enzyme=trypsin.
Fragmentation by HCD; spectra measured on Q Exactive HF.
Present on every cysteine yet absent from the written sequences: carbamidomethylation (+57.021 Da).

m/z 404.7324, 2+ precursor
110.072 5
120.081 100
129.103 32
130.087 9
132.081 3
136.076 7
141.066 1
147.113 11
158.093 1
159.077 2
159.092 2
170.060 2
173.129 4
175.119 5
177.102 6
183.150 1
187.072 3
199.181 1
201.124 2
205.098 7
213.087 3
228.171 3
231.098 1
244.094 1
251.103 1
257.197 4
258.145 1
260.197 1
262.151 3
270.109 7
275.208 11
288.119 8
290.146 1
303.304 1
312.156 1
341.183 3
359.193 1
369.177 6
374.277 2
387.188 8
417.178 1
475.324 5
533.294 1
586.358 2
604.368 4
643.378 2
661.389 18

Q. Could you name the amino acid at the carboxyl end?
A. Lysine, K.

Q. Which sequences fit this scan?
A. FGETVKK
Confidence in the match: 99%

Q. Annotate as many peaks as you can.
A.
147.113 → y1
275.208 → y2
374.277 → y3
475.324 → y4
604.368 → y5
661.389 → y6
205.098 → b2
129.103 → y1-H2O
130.087 → y1-NH3
257.197 → y2-H2O
586.358 → y5-H2O
643.378 → y6-H2O
417.178 → b4-H2O
177.102 → a2
159.077 → GE-CO internal
173.129 → TV-CO internal
187.072 → GE internal
201.124 → TV internal
213.087 → ET-H2O internal
228.171 → VK internal
231.098 → ET internal
270.109 → GET-H2O internal
288.119 → GET internal
387.188 → GETV internal
120.081 → imm. F

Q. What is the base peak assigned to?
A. m/z 120.081 is due to imm. F, that is, the immonium ion of phenylalanine.